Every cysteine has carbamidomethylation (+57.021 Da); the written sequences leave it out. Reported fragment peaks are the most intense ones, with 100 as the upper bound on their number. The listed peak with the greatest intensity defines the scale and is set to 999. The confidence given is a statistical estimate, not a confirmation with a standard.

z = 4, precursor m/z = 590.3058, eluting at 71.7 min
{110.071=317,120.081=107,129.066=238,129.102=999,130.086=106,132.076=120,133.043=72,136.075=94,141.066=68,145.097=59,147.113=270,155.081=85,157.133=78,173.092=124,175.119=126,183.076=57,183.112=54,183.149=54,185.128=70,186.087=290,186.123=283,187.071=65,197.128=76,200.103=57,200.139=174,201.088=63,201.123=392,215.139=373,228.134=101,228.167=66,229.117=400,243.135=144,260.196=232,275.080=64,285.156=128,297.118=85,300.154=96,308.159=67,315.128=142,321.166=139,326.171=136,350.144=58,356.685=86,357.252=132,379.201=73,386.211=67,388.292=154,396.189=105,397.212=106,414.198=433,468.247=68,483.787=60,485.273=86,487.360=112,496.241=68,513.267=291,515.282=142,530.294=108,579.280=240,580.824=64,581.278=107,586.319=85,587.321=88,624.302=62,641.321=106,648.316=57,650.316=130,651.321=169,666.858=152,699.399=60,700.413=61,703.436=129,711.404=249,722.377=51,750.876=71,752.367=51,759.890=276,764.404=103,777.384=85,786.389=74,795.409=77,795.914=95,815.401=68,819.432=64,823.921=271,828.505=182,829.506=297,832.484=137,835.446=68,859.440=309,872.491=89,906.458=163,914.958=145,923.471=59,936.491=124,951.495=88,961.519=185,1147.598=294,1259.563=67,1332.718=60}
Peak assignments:
129.102 → y(1)-H2O+
414.198 → b(4)+
229.117 → b(2)+
201.123 → a(2)+
859.440 → y(16)++
1147.598 → y(9)+
513.267 → b(5)+
186.087 → internal GAG
759.890 → y(13)++
823.921 → y(15)++
147.113 → y(1)+
260.196 → y(2)+
961.519 → y(8)+
388.292 → y(3)+
666.858 → y(11)++
914.958 → y(17)-NH3++
315.128 → internal EAN
832.484 → y(7)+
703.436 → y(6)+
285.156 → internal ANV
487.360 → y(4)+
641.321 → b(6)+
130.086 → y(1)-NH3+
396.189 → b(4)-H2O+
300.154 → b(3)+
795.914 → y(14)++ 13C
485.273 → a(5)+
297.118 → internal EAN-H2O
795.409 → y(14)++
815.401 → y(15)-NH3++
496.241 → b(5)-NH3+
624.302 → b(6)-NH3+
1332.718 → y(11)+
923.471 → y(17)++
200.103 → internal AGA
722.377 → y(12)-H2O++
Likeliest peptide: VEANVQAGAGEGKWEESEVKLK [confident, 99%]
Mods: none
Chemical formula: C102H164N28O36
Theoretical neutral mass: 2357.1863 Da
Bonds covered: 17 of 21
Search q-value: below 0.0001
From protein: AHNAK nucleoprotein (Ahnak, E9Q616)
Measured neutral mass: 2357.194 Da

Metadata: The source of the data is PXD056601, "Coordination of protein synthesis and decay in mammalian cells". Sample organism: Mus musculus. Digestion enzyme: trypsin. The mass spectrometer used was Orbitrap Exploris 480, with HCD as the fragmentation method.